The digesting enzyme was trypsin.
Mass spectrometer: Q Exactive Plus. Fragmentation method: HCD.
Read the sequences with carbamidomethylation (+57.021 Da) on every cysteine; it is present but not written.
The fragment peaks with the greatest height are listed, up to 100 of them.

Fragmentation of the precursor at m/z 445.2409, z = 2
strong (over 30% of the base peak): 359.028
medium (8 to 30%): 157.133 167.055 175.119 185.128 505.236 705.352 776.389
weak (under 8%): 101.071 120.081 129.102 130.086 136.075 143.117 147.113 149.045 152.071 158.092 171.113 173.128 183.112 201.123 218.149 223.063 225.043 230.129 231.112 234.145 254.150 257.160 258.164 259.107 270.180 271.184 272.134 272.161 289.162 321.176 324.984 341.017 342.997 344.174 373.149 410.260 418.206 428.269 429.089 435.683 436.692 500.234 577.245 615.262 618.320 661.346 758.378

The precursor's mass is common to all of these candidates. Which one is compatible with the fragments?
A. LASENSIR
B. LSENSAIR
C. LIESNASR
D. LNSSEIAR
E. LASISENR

The answer is E, LASISENR.

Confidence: confident, 99%
Matched peaks: a2 at 157.13 | y1-NH3 at 158.09 | y1 at 175.12 | b2 at 185.13 | b3-H2O at 254.15 | y2-NH3 at 272.13 | b3 at 272.16 | y2 at 289.16 | y6-H2O++ at 344.17 | y3 at 418.21 | y4 at 505.24 | y5 at 618.32 | y6 at 705.35 | y7-H2O at 758.38 | y7 at 776.39